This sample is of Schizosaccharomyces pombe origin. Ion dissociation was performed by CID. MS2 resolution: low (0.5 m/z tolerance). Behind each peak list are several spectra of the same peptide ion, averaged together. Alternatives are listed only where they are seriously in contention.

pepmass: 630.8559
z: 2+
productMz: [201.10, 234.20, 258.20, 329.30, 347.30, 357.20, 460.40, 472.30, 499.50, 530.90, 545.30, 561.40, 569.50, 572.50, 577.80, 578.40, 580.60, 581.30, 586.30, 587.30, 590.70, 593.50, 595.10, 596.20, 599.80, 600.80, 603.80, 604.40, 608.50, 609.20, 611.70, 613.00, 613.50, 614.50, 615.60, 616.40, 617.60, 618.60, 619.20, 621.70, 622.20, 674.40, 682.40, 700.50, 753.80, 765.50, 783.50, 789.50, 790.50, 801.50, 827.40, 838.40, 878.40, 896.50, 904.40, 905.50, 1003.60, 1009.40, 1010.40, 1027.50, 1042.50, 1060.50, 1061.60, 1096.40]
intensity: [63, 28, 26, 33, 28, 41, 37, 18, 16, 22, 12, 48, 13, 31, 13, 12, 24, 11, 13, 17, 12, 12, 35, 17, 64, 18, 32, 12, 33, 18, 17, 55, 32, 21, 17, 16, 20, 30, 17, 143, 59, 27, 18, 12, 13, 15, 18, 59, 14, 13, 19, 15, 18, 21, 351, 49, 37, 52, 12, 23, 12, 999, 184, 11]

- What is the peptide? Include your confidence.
  TVGVDDLTLLSK 99%

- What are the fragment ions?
  y2 234.20; y3 347.30; y4 460.40; y5 561.40; y6 674.40; y7 789.50; y8 904.40; y9 1003.60; y10 1060.50; y10++ 530.90; y11++ 580.60; b2 201.10; b3 258.20; b4 357.20; b10 1027.50; b9-H2O 896.50; precursor-H2O++ 621.70; y7 iso1 790.50; y8 iso1 905.50; y10 iso1 1061.60

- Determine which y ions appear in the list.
  y2, y3, y4, y5, y6, y7, y8, y9, y10 and y11.